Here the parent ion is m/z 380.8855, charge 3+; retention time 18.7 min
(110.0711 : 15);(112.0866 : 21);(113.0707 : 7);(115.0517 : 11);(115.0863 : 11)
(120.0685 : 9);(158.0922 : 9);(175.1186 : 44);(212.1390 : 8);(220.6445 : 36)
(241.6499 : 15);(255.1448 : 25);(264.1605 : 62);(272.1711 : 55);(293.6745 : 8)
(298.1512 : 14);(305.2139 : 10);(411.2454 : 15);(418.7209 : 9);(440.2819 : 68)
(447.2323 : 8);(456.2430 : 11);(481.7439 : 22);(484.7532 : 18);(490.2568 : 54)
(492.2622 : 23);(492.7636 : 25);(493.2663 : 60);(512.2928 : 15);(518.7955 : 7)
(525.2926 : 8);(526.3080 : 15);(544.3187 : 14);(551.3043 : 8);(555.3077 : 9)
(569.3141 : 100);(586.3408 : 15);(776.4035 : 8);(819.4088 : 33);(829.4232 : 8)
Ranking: {"(+304.21)-SYGTRPR": "95%"}
Mass error: -2.2 ppm
Share of listed intensity explained: 36%
Cleavages seen: 3 of 6
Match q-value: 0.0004
Order taken from the database: S1-Y2, G3-R5
Interpreted peaks: imm. R-17 (112.0866) | y1-17 (158.0922) | y1 (175.1186) | y2-17 (255.1448) | y2 (272.1711) | y5^2 (293.6745) | intact tag (305.2139) | y3-17 (411.2454) | y4-17 (512.2928) | b2 (555.3077) | y5-17 (569.3141) | y5 (586.3408)

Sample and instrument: Sample: Homo sapiens. The peptides result from digestion with trypsin. MS instrument: Orbitrap Exploris 480 | fragmentation: HCD.